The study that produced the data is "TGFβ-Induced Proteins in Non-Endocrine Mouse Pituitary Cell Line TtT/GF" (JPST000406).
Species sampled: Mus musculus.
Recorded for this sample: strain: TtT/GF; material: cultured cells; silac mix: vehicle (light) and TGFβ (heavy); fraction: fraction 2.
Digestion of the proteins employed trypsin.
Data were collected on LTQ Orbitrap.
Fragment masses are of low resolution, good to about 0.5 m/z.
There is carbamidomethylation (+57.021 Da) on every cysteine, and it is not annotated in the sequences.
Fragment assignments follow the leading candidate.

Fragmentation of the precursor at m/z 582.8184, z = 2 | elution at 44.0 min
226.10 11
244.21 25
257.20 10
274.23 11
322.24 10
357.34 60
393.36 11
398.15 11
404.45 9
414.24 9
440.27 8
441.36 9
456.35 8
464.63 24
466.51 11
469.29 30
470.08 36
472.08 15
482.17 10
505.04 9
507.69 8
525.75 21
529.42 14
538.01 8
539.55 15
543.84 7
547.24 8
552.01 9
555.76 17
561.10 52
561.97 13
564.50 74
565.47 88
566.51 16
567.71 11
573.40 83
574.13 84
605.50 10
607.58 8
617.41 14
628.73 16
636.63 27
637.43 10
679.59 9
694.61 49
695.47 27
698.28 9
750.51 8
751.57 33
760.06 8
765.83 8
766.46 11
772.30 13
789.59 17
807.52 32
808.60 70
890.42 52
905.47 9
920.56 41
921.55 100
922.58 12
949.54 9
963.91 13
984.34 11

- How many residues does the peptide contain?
  Its length is 11 residues.

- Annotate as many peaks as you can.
  226.10 = b2-H2O, 244.21 = b2, 357.34 = b3, 393.36 = y3, 414.24 = b4, 529.42 = b5, 565.47 = y5, 566.51 = y5 iso1, 574.13 = p-H2O^2+, 636.63 = y6, 751.57 = y7, 808.60 = y8, 921.55 = y9, 922.58 = y9 iso1

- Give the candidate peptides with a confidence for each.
  - NELGDATAIVR[+6.0201] - very strong